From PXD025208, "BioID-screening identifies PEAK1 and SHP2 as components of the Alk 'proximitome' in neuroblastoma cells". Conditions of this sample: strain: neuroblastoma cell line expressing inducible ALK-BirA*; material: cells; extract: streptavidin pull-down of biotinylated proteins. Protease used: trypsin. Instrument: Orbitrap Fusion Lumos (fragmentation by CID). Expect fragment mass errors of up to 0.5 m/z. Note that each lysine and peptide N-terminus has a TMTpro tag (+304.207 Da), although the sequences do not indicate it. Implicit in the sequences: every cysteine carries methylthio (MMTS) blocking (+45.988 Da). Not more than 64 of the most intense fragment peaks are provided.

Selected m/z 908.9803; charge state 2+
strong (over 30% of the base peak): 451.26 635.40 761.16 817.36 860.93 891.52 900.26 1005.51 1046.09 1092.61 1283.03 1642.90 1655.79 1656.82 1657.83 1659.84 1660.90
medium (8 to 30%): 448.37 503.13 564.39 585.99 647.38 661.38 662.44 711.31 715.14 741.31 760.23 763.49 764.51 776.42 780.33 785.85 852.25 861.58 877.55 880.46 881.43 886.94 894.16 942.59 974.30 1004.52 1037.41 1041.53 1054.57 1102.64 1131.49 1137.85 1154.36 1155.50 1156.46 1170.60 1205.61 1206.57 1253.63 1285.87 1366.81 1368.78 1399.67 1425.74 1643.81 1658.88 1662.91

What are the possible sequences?
SGHEQVVEMLLDR, confident, 99%

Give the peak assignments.
y5 647.38 | y6 776.42 | y8 974.30 | y9 1102.64 | y11 1368.78 | y12 1425.74 | b4 715.14 | b6 942.59 | b7 1041.53 | b8 1170.60 | b12 1642.90 | b8++ or b3 585.99 | parent-H2O++ 900.26 | b12 13C 1643.81